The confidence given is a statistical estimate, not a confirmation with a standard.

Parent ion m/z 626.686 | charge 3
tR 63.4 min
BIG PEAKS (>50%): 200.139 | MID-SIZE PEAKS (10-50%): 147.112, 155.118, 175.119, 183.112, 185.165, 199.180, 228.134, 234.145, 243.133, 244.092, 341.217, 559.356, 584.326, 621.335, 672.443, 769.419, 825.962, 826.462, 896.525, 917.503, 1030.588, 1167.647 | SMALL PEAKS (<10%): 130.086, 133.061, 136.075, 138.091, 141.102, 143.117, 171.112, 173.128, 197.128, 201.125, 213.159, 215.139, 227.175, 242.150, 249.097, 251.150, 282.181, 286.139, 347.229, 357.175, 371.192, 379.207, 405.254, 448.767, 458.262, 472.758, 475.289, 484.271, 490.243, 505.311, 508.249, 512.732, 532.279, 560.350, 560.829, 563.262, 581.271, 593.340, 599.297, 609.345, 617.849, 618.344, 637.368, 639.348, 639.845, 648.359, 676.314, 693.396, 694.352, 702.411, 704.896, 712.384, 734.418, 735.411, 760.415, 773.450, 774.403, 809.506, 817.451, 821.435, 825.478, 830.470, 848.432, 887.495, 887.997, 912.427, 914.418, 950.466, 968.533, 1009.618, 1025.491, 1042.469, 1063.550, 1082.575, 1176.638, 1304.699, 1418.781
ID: NLIEIQHLSGANIQISK
Assignment confidence: confident
Other candidates: none
Mods: none | Calculated monoisotopic mass: 1877.0371 Da | Share of listed intensity explained: 58% | Backbone bonds with an ion: 14 of 16 | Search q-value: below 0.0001
Identified fragments: y1 (147.112); y2 (234.145); y3 (347.229); y4 (475.289); y6 (702.411); y7 (773.450); y8 (830.470); y9 (917.503); y10 (1030.588); y11 (1167.647); y11 2+ (584.326); y12 2+ (648.359); y13 2+ (704.896); y14 2+ (769.419); y15 2+ (825.962); b2 (228.134); b3 (341.217); b11 (1176.638); y1-NH3 (130.086); y4-NH3 (458.262); y12-H2O 2+ (639.348); y12-NH3 2+ (639.845); y14-H2O 2+ (760.415); y15-NH3 2+ (817.451); b6-H2O (693.396); b8-NH3 2+ (472.758); a2 (200.139); LS-CO internal (173.128); LS-H2O internal (183.112); LI-CO internal (199.180); LS internal (201.125); IE-CO internal (215.139); LI internal (227.175); IQ internal (242.150); IE internal (243.133); HL internal (251.150); EIQ internal (371.192); IQH internal (379.207); EIQH internal (508.249); y15 2+ iso1 (826.462)
Likely interfering peptide: GLDAALIYTSTK, 2+, precursor 626.84. Ions: b2 (171.112); b3 (286.139); b4 (357.175); y6 (712.384); y10 (1082.575)

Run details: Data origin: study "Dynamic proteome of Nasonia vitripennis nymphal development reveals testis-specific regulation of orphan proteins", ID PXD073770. In terms of species, the sample is from Nasonia vitripennis. The sample was digested using trypsin. Mass spectrometer: Q Exactive HF.